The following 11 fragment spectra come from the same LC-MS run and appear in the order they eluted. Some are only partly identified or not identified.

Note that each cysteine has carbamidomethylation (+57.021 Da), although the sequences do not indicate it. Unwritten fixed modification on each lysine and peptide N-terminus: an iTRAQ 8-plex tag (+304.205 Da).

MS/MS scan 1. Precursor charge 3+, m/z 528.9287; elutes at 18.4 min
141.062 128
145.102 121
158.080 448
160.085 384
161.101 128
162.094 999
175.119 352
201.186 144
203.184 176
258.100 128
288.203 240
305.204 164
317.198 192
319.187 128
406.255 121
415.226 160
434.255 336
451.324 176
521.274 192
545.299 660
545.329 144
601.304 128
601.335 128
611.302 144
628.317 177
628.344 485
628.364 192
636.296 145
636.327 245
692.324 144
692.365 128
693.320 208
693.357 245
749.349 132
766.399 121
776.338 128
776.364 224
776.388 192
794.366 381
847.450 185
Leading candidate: unassigned

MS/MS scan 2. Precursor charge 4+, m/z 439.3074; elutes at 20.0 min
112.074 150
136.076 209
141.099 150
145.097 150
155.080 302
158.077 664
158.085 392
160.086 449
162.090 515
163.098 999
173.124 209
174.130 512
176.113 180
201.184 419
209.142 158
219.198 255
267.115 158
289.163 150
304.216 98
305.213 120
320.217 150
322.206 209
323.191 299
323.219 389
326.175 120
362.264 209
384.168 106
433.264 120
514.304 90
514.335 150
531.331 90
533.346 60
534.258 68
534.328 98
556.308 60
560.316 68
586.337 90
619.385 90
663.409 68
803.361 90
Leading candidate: unknown

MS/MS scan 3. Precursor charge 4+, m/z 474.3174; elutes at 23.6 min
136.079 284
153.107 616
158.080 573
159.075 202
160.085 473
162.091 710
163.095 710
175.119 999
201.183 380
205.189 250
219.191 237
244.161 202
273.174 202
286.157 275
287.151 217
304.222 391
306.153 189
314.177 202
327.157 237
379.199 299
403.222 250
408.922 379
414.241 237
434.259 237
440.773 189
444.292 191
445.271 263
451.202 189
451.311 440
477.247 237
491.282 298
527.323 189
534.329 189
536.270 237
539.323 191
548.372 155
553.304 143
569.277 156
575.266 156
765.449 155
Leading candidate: unassigned

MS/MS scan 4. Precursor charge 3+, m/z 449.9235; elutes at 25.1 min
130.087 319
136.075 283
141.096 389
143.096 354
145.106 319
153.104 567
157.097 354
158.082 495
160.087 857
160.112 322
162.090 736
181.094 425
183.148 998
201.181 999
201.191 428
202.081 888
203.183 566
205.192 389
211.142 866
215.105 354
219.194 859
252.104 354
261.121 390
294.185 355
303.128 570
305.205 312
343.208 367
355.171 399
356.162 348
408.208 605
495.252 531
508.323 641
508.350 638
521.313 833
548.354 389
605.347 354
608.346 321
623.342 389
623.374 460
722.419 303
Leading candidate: unknown

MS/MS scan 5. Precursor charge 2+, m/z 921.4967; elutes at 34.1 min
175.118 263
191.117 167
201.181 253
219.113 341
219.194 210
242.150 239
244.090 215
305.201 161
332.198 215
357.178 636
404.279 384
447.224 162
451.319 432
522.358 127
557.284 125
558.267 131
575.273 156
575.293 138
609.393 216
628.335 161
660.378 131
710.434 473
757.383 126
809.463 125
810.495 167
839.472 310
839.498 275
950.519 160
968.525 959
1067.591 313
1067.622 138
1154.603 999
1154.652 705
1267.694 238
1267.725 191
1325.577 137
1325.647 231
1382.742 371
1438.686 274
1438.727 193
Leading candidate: VLEGAAHSLEALGDR - toss-up
Peak labels:
m/z 175.118: y(1) +R
m/z 1325.647: y(13)
m/z 1438.727: y(14) +L
m/z 404.279: b(1) +V
m/z 1382.742: b(11)

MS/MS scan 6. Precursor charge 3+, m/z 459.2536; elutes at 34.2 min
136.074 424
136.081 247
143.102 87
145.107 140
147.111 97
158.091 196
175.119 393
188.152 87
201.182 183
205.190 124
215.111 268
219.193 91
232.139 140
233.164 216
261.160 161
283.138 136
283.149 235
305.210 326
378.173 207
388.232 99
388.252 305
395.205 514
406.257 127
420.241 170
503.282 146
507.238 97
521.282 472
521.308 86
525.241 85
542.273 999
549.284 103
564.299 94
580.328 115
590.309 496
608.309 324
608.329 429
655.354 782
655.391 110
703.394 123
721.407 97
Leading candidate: unassigned

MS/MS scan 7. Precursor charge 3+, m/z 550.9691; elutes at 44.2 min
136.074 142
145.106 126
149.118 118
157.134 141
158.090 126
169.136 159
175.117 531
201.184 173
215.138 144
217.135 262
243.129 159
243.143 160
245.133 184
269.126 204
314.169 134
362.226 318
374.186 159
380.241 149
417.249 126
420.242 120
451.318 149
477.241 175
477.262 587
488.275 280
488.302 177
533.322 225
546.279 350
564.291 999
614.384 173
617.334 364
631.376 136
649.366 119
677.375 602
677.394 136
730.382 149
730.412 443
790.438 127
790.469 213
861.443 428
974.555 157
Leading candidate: unknown

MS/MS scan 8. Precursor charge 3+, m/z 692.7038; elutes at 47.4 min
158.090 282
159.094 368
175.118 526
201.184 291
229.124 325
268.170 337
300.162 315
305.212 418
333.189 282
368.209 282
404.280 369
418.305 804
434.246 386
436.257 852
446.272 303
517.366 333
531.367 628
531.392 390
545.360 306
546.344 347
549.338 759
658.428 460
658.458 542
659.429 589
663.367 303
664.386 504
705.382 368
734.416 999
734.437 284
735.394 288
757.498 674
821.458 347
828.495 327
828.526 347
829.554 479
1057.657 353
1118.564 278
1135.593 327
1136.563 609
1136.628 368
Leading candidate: unidentified

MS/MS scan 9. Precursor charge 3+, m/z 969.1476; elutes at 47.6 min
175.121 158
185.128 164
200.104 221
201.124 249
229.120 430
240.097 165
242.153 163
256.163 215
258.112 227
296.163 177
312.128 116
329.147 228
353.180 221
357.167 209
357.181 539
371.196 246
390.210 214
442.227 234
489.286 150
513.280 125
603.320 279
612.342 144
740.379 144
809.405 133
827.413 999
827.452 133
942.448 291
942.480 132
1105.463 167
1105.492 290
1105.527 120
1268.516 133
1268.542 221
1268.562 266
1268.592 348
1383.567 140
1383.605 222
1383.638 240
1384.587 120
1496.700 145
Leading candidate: not identified

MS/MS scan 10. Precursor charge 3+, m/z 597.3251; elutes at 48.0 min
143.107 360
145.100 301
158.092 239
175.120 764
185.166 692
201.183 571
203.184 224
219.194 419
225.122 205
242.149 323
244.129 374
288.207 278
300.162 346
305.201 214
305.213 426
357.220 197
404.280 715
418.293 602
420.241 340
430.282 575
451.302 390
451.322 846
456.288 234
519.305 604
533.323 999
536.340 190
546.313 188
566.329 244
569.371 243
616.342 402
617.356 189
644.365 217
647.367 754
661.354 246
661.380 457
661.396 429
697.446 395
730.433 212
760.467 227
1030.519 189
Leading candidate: LDQVEQELNELR - very likely
Calculated monoisotopic mass: 1788.9524 Da | Protein's organism: Felis catus | Stretches of unproven order: E5-E7, L8-E10
Peak labels:
m/z 175.120: y(1) +R
m/z 288.207: y(2) +L
m/z 644.365: y(5) +LNE
m/z 1030.519: y(8) +EQE
m/z 418.293: b(1) +L
m/z 533.323: b(2) +D
m/z 661.380: b(3) +Q
m/z 158.092: y(1)-NH3
m/z 305.213: cleaved tag

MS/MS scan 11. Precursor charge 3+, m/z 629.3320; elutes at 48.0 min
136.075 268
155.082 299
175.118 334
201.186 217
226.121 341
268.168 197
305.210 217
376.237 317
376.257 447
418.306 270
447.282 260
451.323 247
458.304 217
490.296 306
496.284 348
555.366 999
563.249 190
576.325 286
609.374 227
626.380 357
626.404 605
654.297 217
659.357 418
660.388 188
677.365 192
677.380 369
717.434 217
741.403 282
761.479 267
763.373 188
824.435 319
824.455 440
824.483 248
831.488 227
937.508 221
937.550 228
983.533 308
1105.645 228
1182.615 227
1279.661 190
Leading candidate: unidentified

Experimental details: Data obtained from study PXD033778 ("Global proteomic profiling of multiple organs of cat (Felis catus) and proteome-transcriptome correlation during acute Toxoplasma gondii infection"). The biological source of the sample is Felis catus. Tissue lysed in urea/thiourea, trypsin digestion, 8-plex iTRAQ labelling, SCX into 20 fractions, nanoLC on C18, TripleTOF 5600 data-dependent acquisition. The digestion used trypsin. The instrument in this experiment was TripleTOF 5600.